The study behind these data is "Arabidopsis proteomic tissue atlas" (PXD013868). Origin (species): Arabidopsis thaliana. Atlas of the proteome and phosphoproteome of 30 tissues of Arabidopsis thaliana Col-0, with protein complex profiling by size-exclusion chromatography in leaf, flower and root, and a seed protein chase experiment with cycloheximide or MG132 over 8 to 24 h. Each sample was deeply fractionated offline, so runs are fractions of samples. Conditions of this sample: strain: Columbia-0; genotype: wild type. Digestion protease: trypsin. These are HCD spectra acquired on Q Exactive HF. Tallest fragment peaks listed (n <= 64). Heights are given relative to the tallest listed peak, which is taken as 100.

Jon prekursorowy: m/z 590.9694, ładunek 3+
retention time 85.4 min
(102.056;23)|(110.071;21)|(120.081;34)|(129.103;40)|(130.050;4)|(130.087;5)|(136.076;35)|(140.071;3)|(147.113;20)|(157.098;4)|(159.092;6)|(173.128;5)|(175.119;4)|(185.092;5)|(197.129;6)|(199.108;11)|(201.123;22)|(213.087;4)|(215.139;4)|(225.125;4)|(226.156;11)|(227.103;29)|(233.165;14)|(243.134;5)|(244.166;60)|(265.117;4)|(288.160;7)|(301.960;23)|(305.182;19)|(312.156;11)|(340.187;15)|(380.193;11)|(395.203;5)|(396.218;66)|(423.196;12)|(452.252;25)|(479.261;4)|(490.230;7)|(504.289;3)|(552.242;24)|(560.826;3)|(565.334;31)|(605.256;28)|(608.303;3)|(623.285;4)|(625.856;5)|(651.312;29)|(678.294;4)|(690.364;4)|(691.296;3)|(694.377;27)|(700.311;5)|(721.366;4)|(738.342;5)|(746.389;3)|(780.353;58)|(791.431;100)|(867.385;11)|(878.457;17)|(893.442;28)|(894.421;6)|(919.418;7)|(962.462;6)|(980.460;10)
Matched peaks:
147.113 y1 +K
305.182 y3 +GT
452.252 y4 +F
565.334 y5 +L
694.377 y6 +E
791.431 y7 +P
396.218 y7²⁺
878.457 y8 +S
423.196 b4
552.242 b5 +E
651.312 b6 +V
780.353 b7 +E
893.442 b8 +L
980.460 b9 +S
129.103 y1-H2O
130.087 y1-NH3
962.462 b9-H2O
395.203 a4
157.098 internal-SP-CO
173.128 internal-LS-CO
185.092 internal-SP
199.108 internal-PE-CO
201.123 internal-LS
215.139 internal-EL-CO
225.125 internal-EL-H2O
227.103 internal-PE
243.134 internal-EL
340.187 internal-PEL
380.193 internal-LHE
479.261 internal-LHEV
102.056 imm. E
110.071 imm. H
120.081 imm. F
What it could be:
1. GDLHEVELSPELFGTK - 0.99
Formula: C79H123N19O27 | Error: +1.6 ppm | Matched intensity: 71% | Backbone bonds with an ion: 11 of 15 | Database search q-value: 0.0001 | Neutral mass: 1769.886 Da